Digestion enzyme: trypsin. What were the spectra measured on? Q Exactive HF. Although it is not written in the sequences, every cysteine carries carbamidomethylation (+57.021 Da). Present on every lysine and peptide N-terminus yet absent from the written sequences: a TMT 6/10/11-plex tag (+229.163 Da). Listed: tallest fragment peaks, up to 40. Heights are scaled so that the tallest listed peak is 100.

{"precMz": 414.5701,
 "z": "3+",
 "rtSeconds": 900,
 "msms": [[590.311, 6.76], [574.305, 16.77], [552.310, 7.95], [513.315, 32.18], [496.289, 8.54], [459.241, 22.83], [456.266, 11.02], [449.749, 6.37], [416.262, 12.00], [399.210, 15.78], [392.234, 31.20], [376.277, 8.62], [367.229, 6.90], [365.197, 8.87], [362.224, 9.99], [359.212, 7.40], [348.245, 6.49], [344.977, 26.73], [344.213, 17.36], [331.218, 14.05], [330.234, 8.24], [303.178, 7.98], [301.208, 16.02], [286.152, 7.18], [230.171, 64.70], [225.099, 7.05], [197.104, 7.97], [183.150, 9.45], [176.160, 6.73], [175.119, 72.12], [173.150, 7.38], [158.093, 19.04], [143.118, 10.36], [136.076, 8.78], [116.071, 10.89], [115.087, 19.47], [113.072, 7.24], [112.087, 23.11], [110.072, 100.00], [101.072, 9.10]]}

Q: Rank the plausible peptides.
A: {"NDGGRPIQR": "99%"}

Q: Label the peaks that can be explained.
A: 101.072: imm. Q; 112.087: imm. R-NH3; 158.093: y1-NH3+; 175.119: y1+; 230.171: whole tag; 286.152: y2-NH3+; 303.178: y2+; 344.213: b1+; 365.197: b5++; 392.234: y7++; 416.262: y3+; 449.749: y8++; 459.241: b2+; 496.289: y4-NH3+; 513.315: y4+

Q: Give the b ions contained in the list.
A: b1, b2 and b5.

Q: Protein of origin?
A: Titin (Ttn, A2ASS6), residues 15998 to 16006.